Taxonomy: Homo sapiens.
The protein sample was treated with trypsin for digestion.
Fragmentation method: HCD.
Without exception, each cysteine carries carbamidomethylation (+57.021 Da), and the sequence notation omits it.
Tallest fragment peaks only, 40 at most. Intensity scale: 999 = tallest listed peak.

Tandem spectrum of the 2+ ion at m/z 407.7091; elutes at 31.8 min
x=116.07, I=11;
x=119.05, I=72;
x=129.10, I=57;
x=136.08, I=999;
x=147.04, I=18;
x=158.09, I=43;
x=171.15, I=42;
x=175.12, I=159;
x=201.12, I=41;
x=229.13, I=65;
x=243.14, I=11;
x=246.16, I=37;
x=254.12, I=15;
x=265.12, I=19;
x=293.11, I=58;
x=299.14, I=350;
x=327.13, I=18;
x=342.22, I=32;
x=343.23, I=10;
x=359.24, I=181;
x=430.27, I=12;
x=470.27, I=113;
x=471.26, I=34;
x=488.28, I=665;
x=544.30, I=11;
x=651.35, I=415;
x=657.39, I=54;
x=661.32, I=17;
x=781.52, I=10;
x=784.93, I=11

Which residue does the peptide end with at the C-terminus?
Arginine, R.

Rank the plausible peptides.
YYELAR, probability 99%

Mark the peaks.
136.08: immonium Y
158.09: y1-17
175.12: y1
229.13: y2-17
243.14: internal EL
246.16: y2
265.12: internal YE-28
293.11: internal YE
299.14: a2
327.13: b2
342.22: y3-17
359.24: y3
470.27: y4-18
488.28: y4
651.35: y5

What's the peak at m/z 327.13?
The peak at m/z 327.13 belongs to b2, i.e. the first 2 residues (YY), charge 1+.

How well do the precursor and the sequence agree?
From the calculated m/z, 407.7083, an error of +1.9 ppm follows.

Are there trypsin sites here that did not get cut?
There are none.